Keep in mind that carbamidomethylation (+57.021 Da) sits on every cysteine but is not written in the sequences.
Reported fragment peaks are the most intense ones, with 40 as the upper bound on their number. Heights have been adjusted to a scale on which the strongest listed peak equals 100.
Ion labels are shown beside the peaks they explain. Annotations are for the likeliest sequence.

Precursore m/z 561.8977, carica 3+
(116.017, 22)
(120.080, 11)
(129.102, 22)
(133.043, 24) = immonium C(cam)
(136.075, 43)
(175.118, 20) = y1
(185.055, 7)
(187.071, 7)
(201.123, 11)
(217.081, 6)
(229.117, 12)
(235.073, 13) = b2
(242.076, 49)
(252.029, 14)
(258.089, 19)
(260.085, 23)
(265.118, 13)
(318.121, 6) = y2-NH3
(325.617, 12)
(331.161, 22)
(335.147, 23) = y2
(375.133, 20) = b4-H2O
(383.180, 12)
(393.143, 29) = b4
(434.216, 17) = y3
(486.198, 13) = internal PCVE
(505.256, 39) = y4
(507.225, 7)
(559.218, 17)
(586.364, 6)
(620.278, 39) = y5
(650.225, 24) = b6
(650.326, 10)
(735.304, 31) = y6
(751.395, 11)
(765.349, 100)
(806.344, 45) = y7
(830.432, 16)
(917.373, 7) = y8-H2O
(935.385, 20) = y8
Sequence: SM(ox)SAPCVEADDAVCR
Probability: 0.99
Competing matches: none
Share of listed intensity explained: 44% | From protein: Tumor necrosis factor receptor superfamily member 16 (NGFR, P08138) | Protein positions: 94-108 | Protein's organism: Homo sapiens | Neutral mass: 1682.671 Da

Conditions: The sample comes from Homo sapiens. Sample details: material: urine; clinical group: healthy; extract: protein fraction (ultrafiltration retentate, digested); fraction: fraction 3-5; method: LC-MS/MS, Q Exactive. Note that fragmentation was by HCD.